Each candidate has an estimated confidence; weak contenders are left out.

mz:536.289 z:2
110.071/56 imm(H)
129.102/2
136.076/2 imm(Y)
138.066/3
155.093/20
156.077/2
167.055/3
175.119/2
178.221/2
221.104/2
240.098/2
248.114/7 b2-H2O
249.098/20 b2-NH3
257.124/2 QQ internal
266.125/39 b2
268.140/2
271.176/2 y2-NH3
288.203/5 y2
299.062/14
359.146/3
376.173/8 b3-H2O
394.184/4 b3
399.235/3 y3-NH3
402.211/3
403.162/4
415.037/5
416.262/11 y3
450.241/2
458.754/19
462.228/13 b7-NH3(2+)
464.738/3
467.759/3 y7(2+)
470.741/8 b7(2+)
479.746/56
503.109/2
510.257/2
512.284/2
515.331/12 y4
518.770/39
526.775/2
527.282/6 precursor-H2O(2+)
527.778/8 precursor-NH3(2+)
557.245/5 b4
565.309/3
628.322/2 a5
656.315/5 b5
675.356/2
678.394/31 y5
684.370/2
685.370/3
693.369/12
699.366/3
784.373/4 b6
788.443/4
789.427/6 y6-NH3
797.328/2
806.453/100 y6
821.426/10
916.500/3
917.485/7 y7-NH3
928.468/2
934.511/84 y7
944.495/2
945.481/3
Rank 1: HQQYVQRI
Chance of being right: 99%
PTMs: none; Elemental formula: C47H74N16O13; Calculated monoisotopic mass: 1070.5621 Da; Intensity explained: 65%; Bond coverage: 7 of 7; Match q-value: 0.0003; Order not shown by the fragments: none

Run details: Organism(s): Homo sapiens. Sample details: extract: HLA-I bound peptides (immunoprecipitation). No protease was used to prepare these peptides. Instrument: Orbitrap Fusion Lumos (fragmentation by HCD).